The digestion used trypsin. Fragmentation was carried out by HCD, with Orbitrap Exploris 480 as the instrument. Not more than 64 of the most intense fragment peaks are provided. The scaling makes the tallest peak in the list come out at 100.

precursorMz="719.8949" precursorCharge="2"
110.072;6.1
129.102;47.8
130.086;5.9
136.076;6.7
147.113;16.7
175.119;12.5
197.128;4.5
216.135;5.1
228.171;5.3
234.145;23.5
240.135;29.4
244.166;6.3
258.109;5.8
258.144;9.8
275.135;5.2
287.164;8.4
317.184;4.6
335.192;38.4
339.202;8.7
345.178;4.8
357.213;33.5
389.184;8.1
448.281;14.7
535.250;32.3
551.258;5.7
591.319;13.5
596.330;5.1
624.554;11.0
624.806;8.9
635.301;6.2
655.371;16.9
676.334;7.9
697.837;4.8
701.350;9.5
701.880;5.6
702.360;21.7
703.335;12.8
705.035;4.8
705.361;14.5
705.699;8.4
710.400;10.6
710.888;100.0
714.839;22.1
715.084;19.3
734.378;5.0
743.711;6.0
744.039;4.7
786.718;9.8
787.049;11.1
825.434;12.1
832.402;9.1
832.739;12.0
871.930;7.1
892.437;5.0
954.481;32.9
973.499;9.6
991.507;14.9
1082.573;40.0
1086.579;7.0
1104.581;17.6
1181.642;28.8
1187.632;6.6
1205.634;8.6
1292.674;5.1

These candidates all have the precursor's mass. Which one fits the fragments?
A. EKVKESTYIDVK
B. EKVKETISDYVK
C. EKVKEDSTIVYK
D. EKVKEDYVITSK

The answer is D.

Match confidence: secure
Annotation: {"129.10": "y1-H2O", "130.09": "y1-NH3", "136.08": "immonium Y", "147.11": "y1", "216.14": "y2-H2O", "228.17": "int(KV)", "234.15": "y2", "240.14": "b2-H2O", "258.14": "b2", "317.18": "y3-H2O", "335.19": "y3", "339.20": "b3-H2O", "357.21": "b3", "448.28": "y4", "591.32": "y10²⁺", "596.33": "b5-H2O", "655.37": "y11²⁺", "710.40": "y6", "710.89": "prec-H2O²⁺", "825.43": "y7", "892.44": "b7", "954.48": "y8", "973.50": "b8-H2O", "991.51": "b8", "1082.57": "y9", "1086.58": "b9-H2O", "1104.58": "b9", "1181.64": "y10", "1187.63": "b10-H2O", "1205.63": "b10", "1292.67": "b11"}